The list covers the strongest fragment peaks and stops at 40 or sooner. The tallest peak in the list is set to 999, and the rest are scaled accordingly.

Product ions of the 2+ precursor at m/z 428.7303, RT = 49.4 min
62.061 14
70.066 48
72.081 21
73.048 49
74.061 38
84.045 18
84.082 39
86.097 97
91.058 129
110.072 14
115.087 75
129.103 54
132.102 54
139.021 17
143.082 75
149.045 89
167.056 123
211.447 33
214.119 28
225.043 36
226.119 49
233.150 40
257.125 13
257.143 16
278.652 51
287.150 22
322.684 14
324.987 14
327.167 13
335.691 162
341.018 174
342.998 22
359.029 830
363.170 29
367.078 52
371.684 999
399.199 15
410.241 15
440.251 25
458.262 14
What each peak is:
132.102	y1+
233.150	y2+
458.262	y4+
143.082	b2+
214.119	b3+
399.199	b5+
440.251	y4-H2O+
115.087	a2+
70.066	Imm-P
74.061	Imm-T
84.045	Imm-Q-NH3
86.097	Imm-L/I
Candidate sequences:
- AAAANPQTL	probable
Formula: C36H61N11O13
Error: +1.2 ppm
Share of listed intensity explained: 15%
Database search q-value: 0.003
From protein: Probable JmjC domain-containing histone demethylation protein 2C (JMJD1C, Q15652)
Position in protein: 1128-1136

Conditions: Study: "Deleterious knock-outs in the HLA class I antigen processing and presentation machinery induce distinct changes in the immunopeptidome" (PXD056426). The sample was taken from Homo sapiens. The sample: strain: HAP1; material: cultured cells; extract: HLA class I immunopeptides (W6/32 immunoprecipitation). Protease: none. The instrument in this experiment was Q Exactive HF; ions were fragmented by HCD.